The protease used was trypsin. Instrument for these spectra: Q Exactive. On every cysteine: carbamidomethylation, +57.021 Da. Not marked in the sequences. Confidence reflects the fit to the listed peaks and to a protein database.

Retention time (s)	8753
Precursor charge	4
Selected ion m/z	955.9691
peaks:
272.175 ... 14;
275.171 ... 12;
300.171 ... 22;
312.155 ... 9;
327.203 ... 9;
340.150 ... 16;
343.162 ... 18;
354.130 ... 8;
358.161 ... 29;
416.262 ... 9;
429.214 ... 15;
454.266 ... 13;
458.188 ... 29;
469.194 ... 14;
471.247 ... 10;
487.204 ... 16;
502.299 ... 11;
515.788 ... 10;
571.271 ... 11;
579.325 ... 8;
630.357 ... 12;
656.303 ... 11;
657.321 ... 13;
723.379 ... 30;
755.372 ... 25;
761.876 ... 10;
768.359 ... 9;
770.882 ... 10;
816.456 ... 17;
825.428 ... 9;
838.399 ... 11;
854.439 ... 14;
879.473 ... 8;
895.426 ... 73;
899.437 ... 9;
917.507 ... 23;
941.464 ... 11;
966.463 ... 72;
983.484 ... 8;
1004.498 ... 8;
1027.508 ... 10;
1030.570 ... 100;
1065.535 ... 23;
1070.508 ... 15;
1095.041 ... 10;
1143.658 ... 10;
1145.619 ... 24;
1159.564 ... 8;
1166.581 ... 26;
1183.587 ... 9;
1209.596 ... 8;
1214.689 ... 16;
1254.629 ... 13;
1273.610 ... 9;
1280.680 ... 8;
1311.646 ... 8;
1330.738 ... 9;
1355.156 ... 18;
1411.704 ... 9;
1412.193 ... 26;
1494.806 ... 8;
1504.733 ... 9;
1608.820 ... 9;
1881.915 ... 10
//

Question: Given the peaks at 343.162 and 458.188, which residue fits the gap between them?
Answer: The residue mass of aspartate (D) is 115.027, which matches the gap of 115.026.

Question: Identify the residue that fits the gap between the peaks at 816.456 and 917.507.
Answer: The peaks are 101.051 apart, matching threonine (T) with residue mass 101.048.

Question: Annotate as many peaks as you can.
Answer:
y2 275.171
internal EDI-H2O 340.150
b3 343.162
internal EDI 358.161
internal ELW 429.214
b4 458.188
internal DIEL 471.247
internal EDIE 487.204
y4 502.299
b5 571.271
y5 630.357
y7 816.456
y8 917.507
y17 2+ 941.464
y20 2+ 1095.041
y10 1145.619
y21 2+ 1159.564
y23 2+ 1273.610
y12 1330.738
y24 2+ 1355.156
y25 2+ 1411.704
y25 2+ isotope 1412.193
y26 2+ 1504.733
y14 1608.820
y17 1881.915

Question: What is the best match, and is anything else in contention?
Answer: NVEDIELWLYEVEGHLASDDYGKDLTSVQNLQK (99%)

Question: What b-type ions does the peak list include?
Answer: b3, b4 and b5.

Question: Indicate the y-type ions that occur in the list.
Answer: y2, y4, y5, y7, y8, y10, y12, y14, y17, y20, y21, y23, y24, y25 and y26.